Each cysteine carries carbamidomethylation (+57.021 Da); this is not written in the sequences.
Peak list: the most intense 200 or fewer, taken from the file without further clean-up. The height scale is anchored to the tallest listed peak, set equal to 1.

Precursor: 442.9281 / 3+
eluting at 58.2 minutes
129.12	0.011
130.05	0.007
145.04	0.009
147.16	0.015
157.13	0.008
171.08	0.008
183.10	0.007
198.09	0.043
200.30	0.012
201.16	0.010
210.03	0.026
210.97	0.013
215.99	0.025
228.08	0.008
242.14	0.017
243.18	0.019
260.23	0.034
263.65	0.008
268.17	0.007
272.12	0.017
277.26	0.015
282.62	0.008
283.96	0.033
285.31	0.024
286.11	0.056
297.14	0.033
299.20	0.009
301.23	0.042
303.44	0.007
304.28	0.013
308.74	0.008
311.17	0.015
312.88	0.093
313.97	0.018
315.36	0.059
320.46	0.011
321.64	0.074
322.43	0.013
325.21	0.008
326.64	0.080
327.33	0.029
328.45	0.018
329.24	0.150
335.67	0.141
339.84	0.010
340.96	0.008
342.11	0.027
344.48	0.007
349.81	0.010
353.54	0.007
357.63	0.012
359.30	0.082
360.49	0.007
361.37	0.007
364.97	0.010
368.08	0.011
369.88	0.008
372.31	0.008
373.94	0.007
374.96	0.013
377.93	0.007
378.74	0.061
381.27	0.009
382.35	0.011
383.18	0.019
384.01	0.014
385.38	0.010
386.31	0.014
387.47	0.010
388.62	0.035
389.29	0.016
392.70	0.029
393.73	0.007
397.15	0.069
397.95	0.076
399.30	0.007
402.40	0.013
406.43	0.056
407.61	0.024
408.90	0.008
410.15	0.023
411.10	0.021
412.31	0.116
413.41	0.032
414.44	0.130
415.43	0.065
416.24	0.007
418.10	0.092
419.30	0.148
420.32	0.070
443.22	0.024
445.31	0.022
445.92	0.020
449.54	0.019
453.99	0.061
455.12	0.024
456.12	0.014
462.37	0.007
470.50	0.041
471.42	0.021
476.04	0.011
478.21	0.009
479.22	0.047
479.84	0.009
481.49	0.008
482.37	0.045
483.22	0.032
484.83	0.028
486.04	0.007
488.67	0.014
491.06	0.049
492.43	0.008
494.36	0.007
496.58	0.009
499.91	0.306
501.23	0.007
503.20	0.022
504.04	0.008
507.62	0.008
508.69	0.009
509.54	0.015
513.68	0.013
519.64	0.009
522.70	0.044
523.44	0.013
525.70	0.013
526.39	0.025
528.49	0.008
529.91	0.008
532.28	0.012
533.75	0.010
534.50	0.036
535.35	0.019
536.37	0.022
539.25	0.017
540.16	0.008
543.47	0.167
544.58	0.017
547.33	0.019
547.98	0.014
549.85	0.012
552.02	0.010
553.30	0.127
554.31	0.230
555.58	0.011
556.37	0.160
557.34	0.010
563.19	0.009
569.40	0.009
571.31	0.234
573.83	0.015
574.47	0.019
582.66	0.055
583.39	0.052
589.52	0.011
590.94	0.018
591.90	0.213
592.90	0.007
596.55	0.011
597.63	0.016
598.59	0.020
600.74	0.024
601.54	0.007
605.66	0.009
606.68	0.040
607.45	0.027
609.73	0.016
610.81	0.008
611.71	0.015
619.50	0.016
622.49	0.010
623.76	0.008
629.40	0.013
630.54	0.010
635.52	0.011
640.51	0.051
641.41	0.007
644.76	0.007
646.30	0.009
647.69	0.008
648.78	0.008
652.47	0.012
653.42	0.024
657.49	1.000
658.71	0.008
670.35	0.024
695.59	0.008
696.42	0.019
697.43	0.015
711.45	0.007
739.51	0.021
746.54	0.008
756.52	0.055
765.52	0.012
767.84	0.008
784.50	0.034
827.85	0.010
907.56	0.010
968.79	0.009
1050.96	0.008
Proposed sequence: GSALGNAVNLAVLK 99%
Modifications: none | Precursor error: -3.2 ppm | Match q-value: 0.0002 | Residues whose order the peaks leave open: G1-S2, G5-N6, L10-A11, L13-K14
Fragment assignments: 657.49 = y6, 499.91 = y10^2, 571.31 = b7, 554.31 = b7-NH3, 591.90 = y12^2, 543.47 = y5, 556.37 = y11^2, 329.24 = b4, 335.67 = b8^2, 414.44 = y8^2, 553.30 = b7-H2O, 412.31 = y4-H2O, 359.30 = y3, 326.64 = b8-H2O^2, 756.52 = y7, 198.09 = b3-H2O, 260.23 = y2, 784.50 = b9, 392.70 = b9^2, 484.83 = b11^2, 526.39 = y5-NH3, 670.35 = b8, 739.51 = y7-NH3, 544.58 = y5 M+1, 360.49 = y3 M+1

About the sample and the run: Species in the dataset: Mus musculus and Rattus norvegicus. The sample: method: Orbitrap Elite, nanoLC-MS/MS, CID top-10, positive; genotype: wild type; treatment: affinity purification with anti-GluA1-4 antibody mix. The protein sample was treated with trypsin for digestion. Note that fragmentation was by CID. Fragments were measured at unit resolution, so match them within 0.5 m/z.